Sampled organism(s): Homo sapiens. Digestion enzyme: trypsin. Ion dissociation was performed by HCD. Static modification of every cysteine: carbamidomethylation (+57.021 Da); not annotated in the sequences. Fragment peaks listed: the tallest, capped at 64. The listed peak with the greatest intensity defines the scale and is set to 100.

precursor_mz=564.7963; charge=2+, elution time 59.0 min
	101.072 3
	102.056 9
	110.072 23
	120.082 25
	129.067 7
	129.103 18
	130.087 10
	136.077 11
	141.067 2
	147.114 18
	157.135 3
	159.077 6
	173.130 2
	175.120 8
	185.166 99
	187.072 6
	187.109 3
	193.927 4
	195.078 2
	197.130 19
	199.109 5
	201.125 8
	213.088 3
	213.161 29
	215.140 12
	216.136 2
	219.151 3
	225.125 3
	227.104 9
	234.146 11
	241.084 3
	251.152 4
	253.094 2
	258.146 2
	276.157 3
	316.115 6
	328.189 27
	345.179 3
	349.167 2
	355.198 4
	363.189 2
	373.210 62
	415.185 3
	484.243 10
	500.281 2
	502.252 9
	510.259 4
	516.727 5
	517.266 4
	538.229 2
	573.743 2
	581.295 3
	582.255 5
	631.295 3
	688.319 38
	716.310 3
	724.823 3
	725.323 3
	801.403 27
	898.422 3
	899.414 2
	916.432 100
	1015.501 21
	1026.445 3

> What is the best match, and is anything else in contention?
IVDLGEEPEK 99%

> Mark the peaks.
916.432	y8
185.166	a2
373.210	y3
688.319	y6
213.161	b2
801.403	y7
328.189	b3
1015.501	y9
129.103	y1-H2O
147.114	y1
130.087	y1-NH3
484.243	y4-H2O
502.252	y4
102.056	immonium E
227.104	int(EP)
187.072	int(GE)
159.077	int(GE-CO)
316.115	int(GEE)
199.109	int(EP-CO)
355.198	y3-H2O
276.157	y2
898.422	y8-H2O
631.295	y5
415.185	int(DLGE)
258.146	y2-H2O

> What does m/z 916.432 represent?
The peak at m/z 916.432 is y8: the last 8 residues (DLGEEPEK), charge 1+.